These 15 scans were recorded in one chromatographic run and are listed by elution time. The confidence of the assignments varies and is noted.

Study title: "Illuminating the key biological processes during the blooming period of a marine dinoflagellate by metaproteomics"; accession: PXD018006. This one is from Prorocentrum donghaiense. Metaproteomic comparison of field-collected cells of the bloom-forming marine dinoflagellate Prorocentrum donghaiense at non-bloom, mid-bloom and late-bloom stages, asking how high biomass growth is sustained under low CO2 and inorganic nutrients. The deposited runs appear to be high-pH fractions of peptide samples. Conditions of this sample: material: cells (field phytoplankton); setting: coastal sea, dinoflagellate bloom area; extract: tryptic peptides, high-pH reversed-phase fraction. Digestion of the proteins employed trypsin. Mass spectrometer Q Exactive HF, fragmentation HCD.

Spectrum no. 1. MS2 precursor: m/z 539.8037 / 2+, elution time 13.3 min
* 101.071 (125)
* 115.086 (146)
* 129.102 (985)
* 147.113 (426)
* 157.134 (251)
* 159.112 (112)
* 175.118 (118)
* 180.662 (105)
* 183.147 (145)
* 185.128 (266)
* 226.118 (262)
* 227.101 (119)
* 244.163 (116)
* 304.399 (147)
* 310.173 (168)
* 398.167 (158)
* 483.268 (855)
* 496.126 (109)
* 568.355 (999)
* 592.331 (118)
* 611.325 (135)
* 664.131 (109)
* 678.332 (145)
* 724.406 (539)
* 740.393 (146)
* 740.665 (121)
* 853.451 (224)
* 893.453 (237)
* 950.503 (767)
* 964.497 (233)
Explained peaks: y1 +R at 175.118, y5 at 483.268, y6 +Q at 611.325, y7 +I at 724.406, y8 +E at 853.451, y9 +P at 950.503, Imm-Q at 101.071
Top hit: KPEIQPGPGR
Assignment confidence: very strong, 99%
Measured neutral mass: 1077.593 Da

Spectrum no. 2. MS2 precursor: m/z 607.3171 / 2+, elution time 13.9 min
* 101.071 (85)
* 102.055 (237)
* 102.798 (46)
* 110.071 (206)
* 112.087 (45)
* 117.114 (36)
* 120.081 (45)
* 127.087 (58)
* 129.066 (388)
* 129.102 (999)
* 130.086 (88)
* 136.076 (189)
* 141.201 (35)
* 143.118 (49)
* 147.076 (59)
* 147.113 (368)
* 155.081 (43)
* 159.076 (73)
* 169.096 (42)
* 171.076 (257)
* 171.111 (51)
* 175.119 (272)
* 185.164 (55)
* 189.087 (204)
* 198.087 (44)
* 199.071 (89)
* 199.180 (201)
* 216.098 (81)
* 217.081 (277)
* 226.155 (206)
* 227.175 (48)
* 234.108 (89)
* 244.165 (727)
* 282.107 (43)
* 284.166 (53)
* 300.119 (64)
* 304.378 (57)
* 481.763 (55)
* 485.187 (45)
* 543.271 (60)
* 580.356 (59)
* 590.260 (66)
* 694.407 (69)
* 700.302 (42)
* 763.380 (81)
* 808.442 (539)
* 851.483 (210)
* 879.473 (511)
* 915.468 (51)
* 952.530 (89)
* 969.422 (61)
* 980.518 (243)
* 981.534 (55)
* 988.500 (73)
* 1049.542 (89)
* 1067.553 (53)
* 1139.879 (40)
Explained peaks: none
Top hit: unassigned
Measured neutral mass: 1212.620 Da

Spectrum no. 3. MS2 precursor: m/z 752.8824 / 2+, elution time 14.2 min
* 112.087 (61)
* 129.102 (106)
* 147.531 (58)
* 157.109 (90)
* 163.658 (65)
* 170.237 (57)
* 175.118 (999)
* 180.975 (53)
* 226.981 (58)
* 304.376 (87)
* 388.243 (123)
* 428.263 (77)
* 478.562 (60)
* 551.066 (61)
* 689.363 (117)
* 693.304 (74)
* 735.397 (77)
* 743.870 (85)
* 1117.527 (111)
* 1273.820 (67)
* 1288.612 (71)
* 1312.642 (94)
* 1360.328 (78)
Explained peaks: none
Top hit: no reliable match
Measured neutral mass: 1503.750 Da

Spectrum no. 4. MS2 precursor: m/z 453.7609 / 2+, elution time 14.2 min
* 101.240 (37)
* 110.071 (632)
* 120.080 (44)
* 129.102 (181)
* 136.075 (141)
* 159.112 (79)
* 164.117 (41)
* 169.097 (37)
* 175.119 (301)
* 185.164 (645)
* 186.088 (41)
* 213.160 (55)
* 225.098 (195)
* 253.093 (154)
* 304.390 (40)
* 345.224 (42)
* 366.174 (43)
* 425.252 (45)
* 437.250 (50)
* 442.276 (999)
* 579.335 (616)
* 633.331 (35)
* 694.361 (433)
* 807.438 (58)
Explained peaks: y1 +R at 175.119, y3 +AV at 345.224, y4 +P at 442.276, y5 +H at 579.335, y6 +D at 694.361, y7 +I at 807.438, b2 +VI at 213.160, b6 at 633.331, y4-17 at 425.252, a2 at 185.164, internal PA at 169.097, internal DH-28 at 225.098, internal DH at 253.093, internal IDH at 366.174, Imm-H at 110.071
Top hit: VIDHPAVR
Assignment confidence: very strong, 99%
Measured neutral mass: 905.507 Da

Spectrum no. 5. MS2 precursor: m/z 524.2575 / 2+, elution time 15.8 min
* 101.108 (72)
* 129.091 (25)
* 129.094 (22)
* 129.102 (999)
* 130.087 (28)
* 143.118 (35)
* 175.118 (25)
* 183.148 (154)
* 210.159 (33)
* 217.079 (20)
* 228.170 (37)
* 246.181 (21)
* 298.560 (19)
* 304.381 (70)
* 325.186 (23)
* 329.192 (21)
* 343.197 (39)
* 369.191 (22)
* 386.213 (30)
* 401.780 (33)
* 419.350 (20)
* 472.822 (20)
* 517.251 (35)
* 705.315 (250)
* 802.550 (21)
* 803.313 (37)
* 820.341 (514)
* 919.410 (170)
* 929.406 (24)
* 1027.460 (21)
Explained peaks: y1 +R at 175.118, y7 at 705.315, y8 +D at 820.341, y9 +V at 919.410, b2 +KV at 228.170, b3 +D at 343.197, y8-17 at 803.313, b2-18 at 210.159, b3-18 at 325.186, a1 at 101.108
Top hit: KVDDATGEGR
Assignment confidence: strong, 85%
Measured neutral mass: 1046.500 Da

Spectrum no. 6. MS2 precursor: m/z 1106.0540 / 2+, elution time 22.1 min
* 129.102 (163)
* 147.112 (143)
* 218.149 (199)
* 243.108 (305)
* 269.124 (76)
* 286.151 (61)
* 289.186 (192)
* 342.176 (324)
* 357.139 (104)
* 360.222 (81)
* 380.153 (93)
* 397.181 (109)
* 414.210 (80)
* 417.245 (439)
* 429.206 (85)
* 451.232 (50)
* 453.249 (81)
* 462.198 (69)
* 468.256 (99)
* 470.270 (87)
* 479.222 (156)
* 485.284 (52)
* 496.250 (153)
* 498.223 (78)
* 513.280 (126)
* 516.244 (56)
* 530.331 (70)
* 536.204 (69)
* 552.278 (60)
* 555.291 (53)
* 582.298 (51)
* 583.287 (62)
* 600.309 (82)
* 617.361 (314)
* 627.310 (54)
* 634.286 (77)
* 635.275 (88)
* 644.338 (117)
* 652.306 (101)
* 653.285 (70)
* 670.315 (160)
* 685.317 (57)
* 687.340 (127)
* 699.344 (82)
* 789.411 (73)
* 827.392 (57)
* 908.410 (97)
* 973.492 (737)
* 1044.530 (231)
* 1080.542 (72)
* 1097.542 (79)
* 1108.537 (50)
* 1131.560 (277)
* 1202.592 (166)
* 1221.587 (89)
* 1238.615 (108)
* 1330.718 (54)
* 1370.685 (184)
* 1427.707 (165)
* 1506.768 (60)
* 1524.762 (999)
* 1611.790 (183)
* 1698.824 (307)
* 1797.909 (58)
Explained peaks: none
Top hit: no peptide assigned
Measured neutral mass: 2210.093 Da

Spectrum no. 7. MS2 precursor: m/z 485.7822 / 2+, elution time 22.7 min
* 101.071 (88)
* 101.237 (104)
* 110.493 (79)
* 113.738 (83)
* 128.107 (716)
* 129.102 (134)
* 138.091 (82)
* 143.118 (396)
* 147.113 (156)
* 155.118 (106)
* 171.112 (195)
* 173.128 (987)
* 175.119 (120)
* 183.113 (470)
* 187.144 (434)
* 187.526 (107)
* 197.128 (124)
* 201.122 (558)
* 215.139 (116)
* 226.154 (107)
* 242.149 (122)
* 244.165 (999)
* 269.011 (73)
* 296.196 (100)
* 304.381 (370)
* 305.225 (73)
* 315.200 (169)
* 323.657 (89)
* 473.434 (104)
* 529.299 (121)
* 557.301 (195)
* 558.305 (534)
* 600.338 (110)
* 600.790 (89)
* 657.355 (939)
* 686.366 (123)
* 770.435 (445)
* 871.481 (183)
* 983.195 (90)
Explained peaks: none
Top hit: no peptide assigned
Measured neutral mass: 969.550 Da

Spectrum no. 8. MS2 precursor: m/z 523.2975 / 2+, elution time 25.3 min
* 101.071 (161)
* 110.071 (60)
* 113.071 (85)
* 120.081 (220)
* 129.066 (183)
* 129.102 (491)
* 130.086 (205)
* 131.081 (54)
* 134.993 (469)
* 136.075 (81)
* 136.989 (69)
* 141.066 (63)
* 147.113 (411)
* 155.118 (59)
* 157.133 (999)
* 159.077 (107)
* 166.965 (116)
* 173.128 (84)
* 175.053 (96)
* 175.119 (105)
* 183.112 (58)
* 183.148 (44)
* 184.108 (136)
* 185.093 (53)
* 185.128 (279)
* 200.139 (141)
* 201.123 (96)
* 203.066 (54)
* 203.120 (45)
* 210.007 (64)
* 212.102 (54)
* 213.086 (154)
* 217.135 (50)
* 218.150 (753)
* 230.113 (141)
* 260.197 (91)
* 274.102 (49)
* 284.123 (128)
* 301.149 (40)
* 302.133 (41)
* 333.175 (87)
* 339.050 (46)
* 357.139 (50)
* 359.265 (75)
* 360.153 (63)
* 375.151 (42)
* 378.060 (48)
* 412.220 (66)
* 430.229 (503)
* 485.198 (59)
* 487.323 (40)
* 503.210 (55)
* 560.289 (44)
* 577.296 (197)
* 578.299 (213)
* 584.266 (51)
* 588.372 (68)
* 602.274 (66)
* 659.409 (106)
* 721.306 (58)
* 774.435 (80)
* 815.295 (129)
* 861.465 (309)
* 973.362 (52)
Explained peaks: none
Top hit: no peptide assigned
Measured neutral mass: 1044.580 Da

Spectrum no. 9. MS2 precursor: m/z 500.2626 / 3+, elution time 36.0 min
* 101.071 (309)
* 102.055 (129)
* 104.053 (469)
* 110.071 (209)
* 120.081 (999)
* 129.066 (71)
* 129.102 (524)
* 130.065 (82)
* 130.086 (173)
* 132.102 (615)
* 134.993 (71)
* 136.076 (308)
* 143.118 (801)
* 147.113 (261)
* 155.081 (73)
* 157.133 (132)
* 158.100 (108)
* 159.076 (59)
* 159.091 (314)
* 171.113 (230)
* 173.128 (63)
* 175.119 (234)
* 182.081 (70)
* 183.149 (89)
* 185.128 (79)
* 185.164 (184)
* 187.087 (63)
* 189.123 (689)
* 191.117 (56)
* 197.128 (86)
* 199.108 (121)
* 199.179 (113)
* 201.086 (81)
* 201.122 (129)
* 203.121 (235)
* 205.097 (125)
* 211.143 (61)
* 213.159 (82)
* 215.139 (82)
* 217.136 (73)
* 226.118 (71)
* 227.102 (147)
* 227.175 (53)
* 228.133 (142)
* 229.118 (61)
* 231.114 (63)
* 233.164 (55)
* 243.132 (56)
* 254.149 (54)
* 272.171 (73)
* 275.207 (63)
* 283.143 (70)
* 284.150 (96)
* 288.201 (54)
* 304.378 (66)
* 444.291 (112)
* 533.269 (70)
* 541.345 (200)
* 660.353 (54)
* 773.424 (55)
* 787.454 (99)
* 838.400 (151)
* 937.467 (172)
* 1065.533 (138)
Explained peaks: none
Top hit: unknown
Measured neutral mass: 1497.766 Da

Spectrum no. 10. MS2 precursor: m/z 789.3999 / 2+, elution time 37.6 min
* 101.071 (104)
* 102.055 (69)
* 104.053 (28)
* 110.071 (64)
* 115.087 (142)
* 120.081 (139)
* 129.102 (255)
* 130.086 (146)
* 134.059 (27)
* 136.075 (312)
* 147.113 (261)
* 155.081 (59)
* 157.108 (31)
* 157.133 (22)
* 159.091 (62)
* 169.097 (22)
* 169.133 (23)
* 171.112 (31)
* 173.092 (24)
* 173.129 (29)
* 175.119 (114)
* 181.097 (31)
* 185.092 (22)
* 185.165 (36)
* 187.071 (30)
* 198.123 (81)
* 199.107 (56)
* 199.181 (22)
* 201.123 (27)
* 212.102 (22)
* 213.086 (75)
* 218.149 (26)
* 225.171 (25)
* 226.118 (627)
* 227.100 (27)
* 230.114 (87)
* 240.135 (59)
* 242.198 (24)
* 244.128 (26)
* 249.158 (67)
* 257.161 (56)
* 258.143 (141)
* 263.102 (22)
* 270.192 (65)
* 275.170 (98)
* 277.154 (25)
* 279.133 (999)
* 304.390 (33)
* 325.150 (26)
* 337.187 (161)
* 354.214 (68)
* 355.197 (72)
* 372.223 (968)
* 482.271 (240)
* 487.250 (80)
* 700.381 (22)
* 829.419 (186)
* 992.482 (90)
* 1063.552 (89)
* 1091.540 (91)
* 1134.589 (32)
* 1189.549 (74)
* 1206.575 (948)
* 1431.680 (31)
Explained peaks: y1 +K at 147.113, y2 +Q at 275.170, y3 +P at 372.223, y4 +D at 487.250, b2 +RL at 270.192, b4 +PD at 482.271, b6 +FA at 700.381, b7 +E at 829.419, b8 +Y at 992.482, b9 +V at 1091.540, b10 +D at 1206.575, b12 +PQ at 1431.680, y1-18 at 129.102, y1-17 at 130.086, y2-18 at 257.161, y2-17 at 258.143, y3-18 at 354.214, y3-17 at 355.197, b10-17 at 1189.549, a2 at 242.198, a9 at 1063.552, internal PD-28 at 185.092, internal PQ-28 at 198.123, internal PD at 213.086, internal PQ at 226.118, internal DF at 263.102, Imm-Q at 101.071, Imm-E at 102.055, Imm-F at 120.081, Imm-Y at 136.075
Top hit: RLPDFAEYVDPQK
Assignment confidence: very strong, 99%
Measured neutral mass: 1576.785 Da

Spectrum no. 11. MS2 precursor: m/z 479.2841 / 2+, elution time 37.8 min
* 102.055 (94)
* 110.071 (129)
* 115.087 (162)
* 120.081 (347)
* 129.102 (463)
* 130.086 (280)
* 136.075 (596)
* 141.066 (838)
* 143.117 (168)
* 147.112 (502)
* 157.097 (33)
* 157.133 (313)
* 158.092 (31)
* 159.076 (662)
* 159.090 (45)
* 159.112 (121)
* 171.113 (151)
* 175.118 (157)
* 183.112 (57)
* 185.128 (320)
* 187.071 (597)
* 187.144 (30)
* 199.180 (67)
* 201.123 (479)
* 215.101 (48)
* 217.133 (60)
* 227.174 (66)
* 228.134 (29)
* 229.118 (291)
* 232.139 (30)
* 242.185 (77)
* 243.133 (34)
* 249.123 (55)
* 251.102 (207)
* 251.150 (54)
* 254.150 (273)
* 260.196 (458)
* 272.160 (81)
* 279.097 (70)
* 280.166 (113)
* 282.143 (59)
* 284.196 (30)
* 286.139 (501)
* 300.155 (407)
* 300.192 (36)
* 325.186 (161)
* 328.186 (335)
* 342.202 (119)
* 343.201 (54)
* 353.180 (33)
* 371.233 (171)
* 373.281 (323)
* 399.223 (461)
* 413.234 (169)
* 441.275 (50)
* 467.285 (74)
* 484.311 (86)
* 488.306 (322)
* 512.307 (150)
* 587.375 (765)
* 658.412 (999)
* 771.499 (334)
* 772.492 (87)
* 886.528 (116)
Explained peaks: y1 +K at 147.112, y2 +L at 260.196, y3 +L at 373.281, y4 +D at 488.306, y5 +V at 587.375, y6 +A at 658.412, y7 +L at 771.499, y8 +D at 886.528, b2 +AD at 187.071, b3 +L at 300.155, y1-18 at 129.102, y1-17 at 130.086, y2-18 at 242.185, b3-18 at 282.143, b4-18 at 353.180, a2 at 159.076, a3 at 272.160, internal AV-28 at 143.117, internal LA-28 at 157.133, internal AV at 171.113, internal LA at 185.128, internal LL-28 at 199.180, internal DL-28 at 201.123, internal VD at 215.101, internal LL at 227.174, internal DL at 229.118, internal LAV at 284.196, internal AVD at 286.139, internal VDL at 328.186, internal DLL at 342.202, internal DLAV at 399.223
Top hit: ADLAVDLLK
Assignment confidence: very strong, 99%
Measured neutral mass: 956.554 Da

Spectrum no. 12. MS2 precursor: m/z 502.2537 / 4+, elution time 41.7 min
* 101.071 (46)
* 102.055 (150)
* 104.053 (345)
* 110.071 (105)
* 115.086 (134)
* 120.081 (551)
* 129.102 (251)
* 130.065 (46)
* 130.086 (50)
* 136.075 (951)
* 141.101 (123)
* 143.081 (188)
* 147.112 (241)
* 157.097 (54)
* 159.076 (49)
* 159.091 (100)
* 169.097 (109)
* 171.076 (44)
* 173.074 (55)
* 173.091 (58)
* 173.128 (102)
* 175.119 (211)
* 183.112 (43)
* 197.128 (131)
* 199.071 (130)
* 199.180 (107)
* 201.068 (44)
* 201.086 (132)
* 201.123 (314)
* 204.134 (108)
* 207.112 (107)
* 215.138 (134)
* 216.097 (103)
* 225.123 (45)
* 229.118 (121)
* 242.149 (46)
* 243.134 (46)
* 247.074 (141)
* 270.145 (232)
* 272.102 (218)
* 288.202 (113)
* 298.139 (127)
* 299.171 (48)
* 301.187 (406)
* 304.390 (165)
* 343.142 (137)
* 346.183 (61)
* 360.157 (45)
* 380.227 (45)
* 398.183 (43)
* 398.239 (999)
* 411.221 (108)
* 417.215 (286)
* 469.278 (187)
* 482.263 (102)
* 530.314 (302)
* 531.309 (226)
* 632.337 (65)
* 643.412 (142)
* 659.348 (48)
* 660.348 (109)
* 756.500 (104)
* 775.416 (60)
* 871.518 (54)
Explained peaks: none
Top hit: no confident match
Measured neutral mass: 2004.986 Da

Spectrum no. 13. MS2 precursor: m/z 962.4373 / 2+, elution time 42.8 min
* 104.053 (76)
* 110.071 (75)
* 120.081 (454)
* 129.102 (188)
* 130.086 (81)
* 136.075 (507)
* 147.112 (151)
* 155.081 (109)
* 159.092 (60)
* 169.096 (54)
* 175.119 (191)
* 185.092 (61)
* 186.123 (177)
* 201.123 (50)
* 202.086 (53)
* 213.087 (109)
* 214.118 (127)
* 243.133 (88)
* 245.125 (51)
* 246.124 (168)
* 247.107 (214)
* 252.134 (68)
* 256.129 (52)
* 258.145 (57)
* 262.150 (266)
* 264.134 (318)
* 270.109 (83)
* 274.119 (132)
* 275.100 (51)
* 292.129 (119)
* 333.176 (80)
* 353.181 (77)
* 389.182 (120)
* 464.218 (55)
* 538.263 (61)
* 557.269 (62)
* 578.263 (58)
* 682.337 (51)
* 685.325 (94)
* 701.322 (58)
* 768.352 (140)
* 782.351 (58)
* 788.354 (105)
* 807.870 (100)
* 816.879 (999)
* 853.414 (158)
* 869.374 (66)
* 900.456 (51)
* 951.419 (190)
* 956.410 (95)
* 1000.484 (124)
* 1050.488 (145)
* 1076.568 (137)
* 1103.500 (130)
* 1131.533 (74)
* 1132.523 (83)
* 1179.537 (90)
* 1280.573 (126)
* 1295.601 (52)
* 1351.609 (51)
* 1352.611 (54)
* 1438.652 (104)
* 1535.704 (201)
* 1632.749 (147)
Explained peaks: y1 +R at 175.119, y2 +S at 262.150, y4 +FE at 538.263, y5 +Y at 701.322, y6 +S at 788.354, y7 +Y at 951.419, y8 +V at 1050.488, y9 +E at 1179.537, y10 +T at 1280.573, y12 +GT at 1438.652, y13 +P at 1535.704, y13^2 at 768.352, y14 +P at 1632.749, y14^2 at 816.879, b2 +QY at 292.129, b3 +P at 389.182, y2-17 at 245.125, y14-18^2 at 807.870, b2-18 at 274.119, b2-17 at 275.100, a2 at 264.134, internal PG at 155.081, internal PPG at 252.134, internal PGT at 256.129, internal PPGT at 353.181, Imm-F at 120.081, Imm-Y at 136.075
Top hit: QYPPGTTEVYSYFESR
Assignment confidence: very strong, 99%
Measured neutral mass: 1922.860 Da

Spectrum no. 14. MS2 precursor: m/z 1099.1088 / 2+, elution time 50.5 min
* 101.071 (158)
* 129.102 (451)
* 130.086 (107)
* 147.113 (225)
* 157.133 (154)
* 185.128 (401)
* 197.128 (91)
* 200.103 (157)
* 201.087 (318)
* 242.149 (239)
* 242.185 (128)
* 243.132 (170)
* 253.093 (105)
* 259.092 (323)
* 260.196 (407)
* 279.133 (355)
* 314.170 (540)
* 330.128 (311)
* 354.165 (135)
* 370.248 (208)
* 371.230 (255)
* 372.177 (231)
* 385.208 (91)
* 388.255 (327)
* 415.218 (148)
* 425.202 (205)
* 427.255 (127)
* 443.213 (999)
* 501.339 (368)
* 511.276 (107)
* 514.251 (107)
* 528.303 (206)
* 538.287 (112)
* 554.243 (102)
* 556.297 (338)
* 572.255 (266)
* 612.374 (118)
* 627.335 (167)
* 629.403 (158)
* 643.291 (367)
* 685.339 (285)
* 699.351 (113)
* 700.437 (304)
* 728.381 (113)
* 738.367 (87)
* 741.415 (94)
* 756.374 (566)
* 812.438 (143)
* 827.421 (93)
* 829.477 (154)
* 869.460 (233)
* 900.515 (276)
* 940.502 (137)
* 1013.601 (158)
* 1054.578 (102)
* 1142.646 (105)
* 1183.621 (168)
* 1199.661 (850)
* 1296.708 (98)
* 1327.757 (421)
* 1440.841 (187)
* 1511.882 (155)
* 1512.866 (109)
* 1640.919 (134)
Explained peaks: none
Top hit: unidentified
Measured neutral mass: 2196.203 Da

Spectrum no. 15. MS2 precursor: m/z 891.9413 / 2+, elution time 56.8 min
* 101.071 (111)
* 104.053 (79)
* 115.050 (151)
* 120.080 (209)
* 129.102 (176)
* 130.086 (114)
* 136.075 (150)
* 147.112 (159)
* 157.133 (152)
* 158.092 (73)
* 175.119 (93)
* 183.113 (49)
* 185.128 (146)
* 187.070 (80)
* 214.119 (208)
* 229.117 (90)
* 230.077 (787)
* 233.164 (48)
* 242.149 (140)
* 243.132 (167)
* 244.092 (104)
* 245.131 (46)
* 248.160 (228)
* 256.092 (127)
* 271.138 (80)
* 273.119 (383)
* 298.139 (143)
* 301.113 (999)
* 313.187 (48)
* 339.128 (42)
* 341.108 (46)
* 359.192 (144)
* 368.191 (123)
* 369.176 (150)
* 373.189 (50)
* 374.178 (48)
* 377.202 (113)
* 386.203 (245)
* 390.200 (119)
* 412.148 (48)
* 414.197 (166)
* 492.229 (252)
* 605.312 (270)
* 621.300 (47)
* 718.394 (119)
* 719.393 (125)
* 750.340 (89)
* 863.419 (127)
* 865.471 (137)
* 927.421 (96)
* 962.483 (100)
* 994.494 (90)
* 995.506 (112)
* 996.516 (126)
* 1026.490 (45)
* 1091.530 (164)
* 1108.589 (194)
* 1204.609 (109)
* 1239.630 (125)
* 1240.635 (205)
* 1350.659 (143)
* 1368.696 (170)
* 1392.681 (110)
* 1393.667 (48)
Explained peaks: y1 +R at 175.119, y7 at 927.421, y8 +V at 1026.490, b2 +GG at 115.050, b3 +V at 214.119, y1-17 at 158.092, y5-64 at 621.300, y6-64 at 750.340, y7-64 at 863.419, y9-64 at 1091.530, y12-64 at 1392.681, Imm-M at 104.053, Imm-F at 120.080
Top hit: GGVIGMLEVIETDFM[+15.9949]R
Assignment confidence: moderate, 75%
Measured neutral mass: 1781.868 Da